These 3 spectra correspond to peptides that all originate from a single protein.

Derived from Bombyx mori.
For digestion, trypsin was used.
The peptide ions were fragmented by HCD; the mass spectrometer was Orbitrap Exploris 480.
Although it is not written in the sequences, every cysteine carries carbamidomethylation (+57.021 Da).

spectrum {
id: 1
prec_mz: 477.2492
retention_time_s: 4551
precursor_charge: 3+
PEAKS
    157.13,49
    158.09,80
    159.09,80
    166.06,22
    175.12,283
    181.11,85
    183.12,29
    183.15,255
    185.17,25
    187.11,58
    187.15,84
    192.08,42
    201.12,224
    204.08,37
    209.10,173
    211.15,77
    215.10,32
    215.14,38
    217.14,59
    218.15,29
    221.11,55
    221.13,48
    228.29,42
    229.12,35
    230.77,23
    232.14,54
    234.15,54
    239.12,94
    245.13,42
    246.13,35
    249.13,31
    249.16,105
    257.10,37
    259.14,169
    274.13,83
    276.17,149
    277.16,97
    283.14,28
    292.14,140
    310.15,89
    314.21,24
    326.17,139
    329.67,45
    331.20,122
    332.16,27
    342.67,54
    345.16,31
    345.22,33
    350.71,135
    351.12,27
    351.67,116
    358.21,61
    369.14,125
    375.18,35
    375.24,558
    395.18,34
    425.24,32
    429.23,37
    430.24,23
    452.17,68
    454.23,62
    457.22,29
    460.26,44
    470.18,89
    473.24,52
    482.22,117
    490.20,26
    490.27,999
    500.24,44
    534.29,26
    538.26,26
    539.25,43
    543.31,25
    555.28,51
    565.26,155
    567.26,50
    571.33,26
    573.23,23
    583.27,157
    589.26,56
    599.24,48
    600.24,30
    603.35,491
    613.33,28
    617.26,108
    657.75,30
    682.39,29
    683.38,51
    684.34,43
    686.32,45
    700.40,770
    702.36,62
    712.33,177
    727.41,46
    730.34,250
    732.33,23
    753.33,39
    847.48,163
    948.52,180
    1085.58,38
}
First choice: LCAHTFPLDVTR, 0.99
What each peak is:
158.09  y1-NH3
175.12  y1
181.11  int. AH-CO
183.12  int. VT-H2O
183.15  int. PL-CO
187.11  int. DV-CO
201.12  int. VT
209.10  int. AH
211.15  int. PL
215.10  int. DV
217.14  int. FP-CO
221.11  int. HT-H2O
229.12  int. LD
239.12  int. HT
245.13  int. FP
246.13  a2
259.14  y2-NH3
274.13  b2
276.17  y2
283.14  b5-H2O 2+
292.14  b5 2+
310.15  int. AHT
326.17  int. PLD
345.16  b3
350.71  y6 2+
358.21  y3-NH3
369.14  int. CAH
375.24  y3
425.24  int. PLDV
454.23  a4
457.22  int. AHTF
470.18  int. CAHT
473.24  y4-NH3
482.22  b4
490.27  y4
534.29  y9-H2O 2+
555.28  a5
565.26  b5-H2O
583.27  b5
603.35  y5
682.39  y6-H2O
683.38  y6-NH3
700.40  y6
712.33  b6-H2O
730.34  b6
847.48  y7
948.52  y8
1085.58  y9

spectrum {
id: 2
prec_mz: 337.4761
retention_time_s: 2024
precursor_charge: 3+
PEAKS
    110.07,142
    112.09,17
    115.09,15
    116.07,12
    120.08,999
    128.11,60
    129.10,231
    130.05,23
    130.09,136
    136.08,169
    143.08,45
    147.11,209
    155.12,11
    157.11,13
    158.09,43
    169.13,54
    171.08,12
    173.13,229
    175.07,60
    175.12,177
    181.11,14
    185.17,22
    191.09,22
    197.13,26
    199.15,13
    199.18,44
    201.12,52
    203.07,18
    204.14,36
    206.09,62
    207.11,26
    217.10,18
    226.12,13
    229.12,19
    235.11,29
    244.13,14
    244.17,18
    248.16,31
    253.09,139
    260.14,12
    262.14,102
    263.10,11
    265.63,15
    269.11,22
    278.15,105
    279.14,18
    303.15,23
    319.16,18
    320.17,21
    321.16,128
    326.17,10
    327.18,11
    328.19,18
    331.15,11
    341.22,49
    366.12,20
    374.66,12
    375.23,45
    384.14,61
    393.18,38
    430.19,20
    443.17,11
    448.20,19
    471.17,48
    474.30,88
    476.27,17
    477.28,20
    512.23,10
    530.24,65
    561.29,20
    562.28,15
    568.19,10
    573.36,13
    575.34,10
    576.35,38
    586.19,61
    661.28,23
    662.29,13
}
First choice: FDSMHDMK, 0.99
What each peak is:
110.07  H immonium
120.08  F immonium
129.10  y1-H2O
130.09  y1-NH3
147.11  y1
235.11  a2
260.14  y2-H2O
263.10  b2
265.63  y4 2+
278.15  y2
331.15  y5 2+
374.66  y6 2+
384.14  int. MHD
393.18  y3
471.17  int. DSMH
512.23  y4-H2O
530.24  y4
661.28  y5

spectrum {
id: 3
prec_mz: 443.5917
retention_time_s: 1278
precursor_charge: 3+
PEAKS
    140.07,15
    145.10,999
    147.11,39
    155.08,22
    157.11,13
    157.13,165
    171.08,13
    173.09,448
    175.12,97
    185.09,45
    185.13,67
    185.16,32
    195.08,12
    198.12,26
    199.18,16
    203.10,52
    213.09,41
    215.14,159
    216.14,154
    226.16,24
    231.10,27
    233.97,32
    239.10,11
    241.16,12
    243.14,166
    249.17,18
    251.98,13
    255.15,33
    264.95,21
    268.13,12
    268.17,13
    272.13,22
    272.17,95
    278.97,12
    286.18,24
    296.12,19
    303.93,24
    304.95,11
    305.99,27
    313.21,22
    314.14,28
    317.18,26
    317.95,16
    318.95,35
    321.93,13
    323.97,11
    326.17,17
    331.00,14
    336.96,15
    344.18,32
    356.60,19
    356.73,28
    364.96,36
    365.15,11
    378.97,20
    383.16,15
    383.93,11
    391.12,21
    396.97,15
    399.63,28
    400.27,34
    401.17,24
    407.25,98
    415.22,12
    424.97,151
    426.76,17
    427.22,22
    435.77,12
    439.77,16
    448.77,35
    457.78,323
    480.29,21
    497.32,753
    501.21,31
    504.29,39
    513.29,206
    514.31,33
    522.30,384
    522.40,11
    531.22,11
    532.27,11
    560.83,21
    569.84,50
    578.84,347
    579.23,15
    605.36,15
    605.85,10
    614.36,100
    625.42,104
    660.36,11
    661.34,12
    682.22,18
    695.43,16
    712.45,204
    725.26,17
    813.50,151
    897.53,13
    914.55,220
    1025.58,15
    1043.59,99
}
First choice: TAIETTSKPKPR, 0.99
What each peak is:
145.10  a2
155.08  b2-H2O
157.11  y1-H2O
157.13  int. AI-CO
173.09  b2
175.12  y1
185.09  int. TT-H2O
185.13  int. AI
198.12  int. SK-H2O
203.10  int. TT
213.09  int. ET-H2O
215.14  int. IE-CO
216.14  int. SK
226.16  int. KP
231.10  int. ET
243.14  int. IE
249.17  y4 2+
255.15  y2-NH3
268.17  b3-H2O
272.17  y2
286.18  b3
313.21  y5 2+
317.18  int. TSK
326.17  int. IET-H2O
344.18  int. IET
356.73  y6 2+
400.27  y3
407.25  y7 2+
448.77  y8-H2O 2+
457.78  y8 2+
480.29  y4-NH3
497.32  y4
513.29  y9-H2O 2+
522.30  y9 2+
569.84  y10-H2O 2+
578.84  y10 2+
605.36  y11-H2O 2+
605.85  y11-NH3 2+
614.36  y11 2+
625.42  y5
695.43  y6-NH3
712.45  y6
813.50  y7
897.53  y8-NH3
914.55  y8
1025.58  y9-H2O
1043.59  y9

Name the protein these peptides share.
Short-chain dehydrogenase/reductase (BmSDR1, D4Q9I1).

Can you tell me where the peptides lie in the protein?
LCAHTFPLDVTR (50-61), TAIETTSKPKPR (132-143), FDSMHDMK (244-251).

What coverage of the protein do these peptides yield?
Residue count: 32 covered of 306 total (10%).